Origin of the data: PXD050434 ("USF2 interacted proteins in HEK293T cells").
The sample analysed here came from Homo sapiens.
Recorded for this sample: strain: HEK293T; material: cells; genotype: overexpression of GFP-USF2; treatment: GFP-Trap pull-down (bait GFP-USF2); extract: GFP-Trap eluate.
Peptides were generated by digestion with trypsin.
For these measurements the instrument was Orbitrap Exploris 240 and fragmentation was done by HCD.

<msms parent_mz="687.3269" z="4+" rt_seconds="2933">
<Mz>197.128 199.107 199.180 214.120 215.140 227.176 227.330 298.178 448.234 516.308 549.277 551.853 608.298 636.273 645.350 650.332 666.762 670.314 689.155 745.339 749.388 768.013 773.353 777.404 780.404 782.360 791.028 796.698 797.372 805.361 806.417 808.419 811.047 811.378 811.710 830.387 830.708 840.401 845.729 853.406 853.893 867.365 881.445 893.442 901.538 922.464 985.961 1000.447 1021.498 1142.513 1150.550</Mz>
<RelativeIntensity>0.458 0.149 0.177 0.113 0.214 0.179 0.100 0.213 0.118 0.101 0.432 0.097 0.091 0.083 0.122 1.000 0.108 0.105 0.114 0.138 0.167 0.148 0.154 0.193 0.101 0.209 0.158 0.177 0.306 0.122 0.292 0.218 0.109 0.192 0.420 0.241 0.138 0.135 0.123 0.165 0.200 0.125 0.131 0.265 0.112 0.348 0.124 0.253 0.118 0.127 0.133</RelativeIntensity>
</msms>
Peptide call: LTTPTYGDLNHLVSATMSGVTTC(cam)LR with a calcium ion in place of two protons (+37.947 Da) (unlocalised)
Conf.: uncertain, 40%
Also possible: something unlisted (uncertain, 60%)
Explained peaks:
y3 +C(cam)LR: 448.23
y4 +T: 549.28
y5 +T: 650.33
y6 +V: 749.39
y7 +G: 806.42
y8 +S: 893.44
y22 3+: 811.05
b2 +LT: 215.14
b9: 1000.45
b15 2+: 811.38
b2-H2O: 197.13
b3-H2O: 298.18
b16-NH3 2+: 853.41